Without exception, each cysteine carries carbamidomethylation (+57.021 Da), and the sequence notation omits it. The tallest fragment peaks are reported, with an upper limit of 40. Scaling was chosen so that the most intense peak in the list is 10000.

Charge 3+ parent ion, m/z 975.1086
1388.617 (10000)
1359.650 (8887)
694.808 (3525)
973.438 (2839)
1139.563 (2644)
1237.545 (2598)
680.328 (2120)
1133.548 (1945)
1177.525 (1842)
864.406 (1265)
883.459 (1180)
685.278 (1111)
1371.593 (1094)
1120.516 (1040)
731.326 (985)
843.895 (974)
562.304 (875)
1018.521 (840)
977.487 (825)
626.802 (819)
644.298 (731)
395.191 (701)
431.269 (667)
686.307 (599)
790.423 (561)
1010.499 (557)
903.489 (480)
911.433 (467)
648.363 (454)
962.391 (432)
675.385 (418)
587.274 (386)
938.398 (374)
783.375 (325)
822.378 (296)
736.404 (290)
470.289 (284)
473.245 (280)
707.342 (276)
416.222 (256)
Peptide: DLKIES[Phospho]DVQEPTEPEDDLDIMLGNK
Reliability: very high, 99%
Mods: phosphorylation on S6
Formula: C120H196N29O51PS
Monoisotopic mass: 2922.3093 Da
Matched intensity: 44%
Taxon: Homo sapiens
Observed mass: 2922.304 Da
Fragment ions:
1388.617 (10000) = ?
1359.650 (8887) = y12
694.808 (3525) = ?
973.438 (2839) = ?
1139.563 (2644) = b10-H3PO4
1237.545 (2598) = b10
680.328 (2120) = y12^2+
1133.548 (1945) = y10
1177.525 (1842) = ?
864.406 (1265) = ?
883.459 (1180) = ?
685.278 (1111) = ?
1371.593 (1094) = ?
1120.516 (1040) = ?
731.326 (985) = ?
843.895 (974) = y15^2+
562.304 (875) = y5
1018.521 (840) = y9
977.487 (825) = ?
626.802 (819) = ?
644.298 (731) = ?
395.191 (701) = ?
431.269 (667) = y4
686.307 (599) = ?
790.423 (561) = y7
1010.499 (557) = b9-H3PO4
903.489 (480) = y8
911.433 (467) = ?
648.363 (454) = ?
962.391 (432) = ?
675.385 (418) = y6
587.274 (386) = ?
938.398 (374) = ?
783.375 (325) = b7-H3PO4
822.378 (296) = b14-H2O^2+
736.404 (290) = ?
470.289 (284) = b4
473.245 (280) = internal LDIM
707.342 (276) = ?
416.222 (256) = ?

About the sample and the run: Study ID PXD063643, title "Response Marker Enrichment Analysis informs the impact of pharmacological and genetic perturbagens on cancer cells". Material from Homo sapiens was analysed. Recorded for this sample: strain: P31/FUJ; material: acute myeloid leukaemia cell line cells; health: acute myeloid leukaemia; treatment: cytarabine; dose: 2 µM; time: 24 h; extract: phosphopeptide enrichment (TiO2). The protease used was trypsin. These spectra were measured on Q Exactive.